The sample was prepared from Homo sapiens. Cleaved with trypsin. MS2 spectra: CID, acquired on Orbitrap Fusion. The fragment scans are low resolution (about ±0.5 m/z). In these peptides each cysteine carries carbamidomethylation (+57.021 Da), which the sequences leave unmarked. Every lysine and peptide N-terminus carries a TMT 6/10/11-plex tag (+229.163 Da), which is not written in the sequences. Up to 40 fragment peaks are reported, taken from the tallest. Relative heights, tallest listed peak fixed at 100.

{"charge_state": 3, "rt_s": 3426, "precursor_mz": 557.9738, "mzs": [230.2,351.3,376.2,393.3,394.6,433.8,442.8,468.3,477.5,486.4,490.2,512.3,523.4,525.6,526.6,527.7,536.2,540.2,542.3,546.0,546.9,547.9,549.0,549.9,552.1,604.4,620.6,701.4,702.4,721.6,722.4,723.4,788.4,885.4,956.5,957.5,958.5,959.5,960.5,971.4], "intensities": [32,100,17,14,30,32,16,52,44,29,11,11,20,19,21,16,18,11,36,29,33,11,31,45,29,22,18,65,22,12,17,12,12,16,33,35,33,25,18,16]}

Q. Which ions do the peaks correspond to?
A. y6^2 at 351.3; y1 at 376.2; y7^2 at 394.6; b6-H2O^2 at 433.8; b6^2 at 442.8; b7-H2O^2 at 477.5; b7^2 at 486.4; y3 at 490.2; y5 at 604.4; b11^2 at 620.6; y6 at 701.4; y6+i at 702.4; y7 at 788.4; b7 at 971.4

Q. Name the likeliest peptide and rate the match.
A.
1. SDHTLTSPGGGGK (99%)

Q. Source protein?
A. Nuclear receptor corepressor 2 (NCOR2, Q9Y618), residues 2387 to 2399.

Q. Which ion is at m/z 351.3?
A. The ion at m/z 351.3 is y6^2, corresponding to the last 6 residues (PGGGGK), charge 2+.

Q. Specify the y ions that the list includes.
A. y1, y3, y5, y6 and y7.

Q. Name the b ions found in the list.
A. b6, b7 and b11.